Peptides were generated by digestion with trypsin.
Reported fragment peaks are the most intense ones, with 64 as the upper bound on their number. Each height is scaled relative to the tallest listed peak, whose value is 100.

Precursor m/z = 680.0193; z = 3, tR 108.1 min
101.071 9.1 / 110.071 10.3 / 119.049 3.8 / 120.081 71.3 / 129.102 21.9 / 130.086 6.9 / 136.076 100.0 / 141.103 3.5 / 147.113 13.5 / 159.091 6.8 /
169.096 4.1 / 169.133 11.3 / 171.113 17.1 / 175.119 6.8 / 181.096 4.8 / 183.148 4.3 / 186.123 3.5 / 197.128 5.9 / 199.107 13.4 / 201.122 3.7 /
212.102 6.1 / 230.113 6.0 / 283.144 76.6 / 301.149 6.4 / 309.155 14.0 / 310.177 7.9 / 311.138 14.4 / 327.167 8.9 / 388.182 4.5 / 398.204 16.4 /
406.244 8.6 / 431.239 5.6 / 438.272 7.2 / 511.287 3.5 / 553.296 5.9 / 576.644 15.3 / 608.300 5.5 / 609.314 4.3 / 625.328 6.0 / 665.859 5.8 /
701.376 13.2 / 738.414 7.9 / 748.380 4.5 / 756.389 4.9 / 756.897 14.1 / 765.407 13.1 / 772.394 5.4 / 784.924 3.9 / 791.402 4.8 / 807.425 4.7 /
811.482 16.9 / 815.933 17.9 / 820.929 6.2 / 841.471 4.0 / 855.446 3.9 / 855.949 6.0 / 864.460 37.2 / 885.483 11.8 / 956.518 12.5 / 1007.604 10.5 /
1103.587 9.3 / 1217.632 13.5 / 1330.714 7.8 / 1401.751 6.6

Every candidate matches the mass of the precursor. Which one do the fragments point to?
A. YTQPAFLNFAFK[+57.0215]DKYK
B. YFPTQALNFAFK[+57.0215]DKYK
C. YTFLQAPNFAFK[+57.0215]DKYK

Candidate B. Matching the b and y ions to the spectrum gives 12 for A, 18 for B and 10 for C.

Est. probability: 85%
Labelled peaks: 136.076 is imm(Y), 283.144 is a2, 120.081 is imm(F), 864.460 is y14++, 129.102 is y1-H2O, 815.933 is y13++, 171.113 is int(PT-CO), 398.204 is int(PTQA), 576.644 is y14+++, 311.138 is b2, 756.897 is y12-NH3++, 309.155 is int(PTQ-H2O), 1217.632 is y9, 147.113 is y1, 199.107 is int(PT), 701.376 is y11++, 765.407 is y12++, 956.518 is y7, 885.483 is y6, 1103.587 is y8, 101.071 is imm(Q), 327.167 is int(PTQ), 310.177 is y2, 738.414 is y5, 1330.714 is y10, 438.272 is y3, 130.086 is y1-NH3, 1401.751 is y11, 301.149 is int(K[+57.0215]D), 212.102 is int(TQ-H2O), 625.328 is int(PTQALN), 855.949 is y14-H2O++ isotope, 230.113 is int(TQ), 553.296 is y4, 665.859 is y10++, 181.096 is int(PT-H2O), 807.425 is y13-NH3++, 609.314 is y9++, 855.446 is y14-H2O++, 511.287 is int(PTQAL)